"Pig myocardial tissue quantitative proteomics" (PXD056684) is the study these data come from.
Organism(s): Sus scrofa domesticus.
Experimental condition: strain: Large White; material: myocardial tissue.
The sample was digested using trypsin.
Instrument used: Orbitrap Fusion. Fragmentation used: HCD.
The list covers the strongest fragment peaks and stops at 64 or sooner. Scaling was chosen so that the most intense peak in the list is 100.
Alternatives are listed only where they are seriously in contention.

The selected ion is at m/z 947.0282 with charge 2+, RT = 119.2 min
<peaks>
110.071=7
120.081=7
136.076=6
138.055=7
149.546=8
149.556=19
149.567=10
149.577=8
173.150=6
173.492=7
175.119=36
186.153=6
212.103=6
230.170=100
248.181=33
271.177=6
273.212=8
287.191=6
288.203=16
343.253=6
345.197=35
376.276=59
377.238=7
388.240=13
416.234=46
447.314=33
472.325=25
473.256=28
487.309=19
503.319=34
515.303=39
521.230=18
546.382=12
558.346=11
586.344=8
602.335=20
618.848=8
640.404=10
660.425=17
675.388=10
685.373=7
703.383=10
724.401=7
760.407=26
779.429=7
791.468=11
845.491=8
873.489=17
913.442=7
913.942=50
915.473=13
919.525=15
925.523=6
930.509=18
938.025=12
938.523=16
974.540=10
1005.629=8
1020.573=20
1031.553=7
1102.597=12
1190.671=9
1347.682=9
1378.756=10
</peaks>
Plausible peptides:
- [+229.1629]-DAVSTGLTGAMNVAK[+229.1629]: 99%
Elemental formula: C75[13C]8H143N19[15N]2O26S | Calculated monoisotopic mass: 1892.0443 Da | Precursor mass error: -1.3 ppm | Cleavages seen: 14 of 14 | Stretches of unproven order: none
Peaks accounted for: 230.170 = tag ion, 345.197 = b1, 376.276 = y1, 388.240 = a2, 416.234 = b2, 447.314 = y2, 487.309 = a3, 515.303 = b3, 546.382 = y3, 602.335 = b4, 660.425 = y4, 675.388 = a5, 685.373 = b5-H2O, 703.383 = b5, 760.407 = b6, 791.468 = y5, 845.491 = a7, 873.489 = b7, 919.525 = y7, 938.025 = p-H2O 2+, 938.523 = p-NH3 2+, 974.540 = b8, 1020.573 = y8, 1031.553 = b9, 1102.597 = b10, 1190.671 = y10, 1347.682 = b12, 1378.756 = y12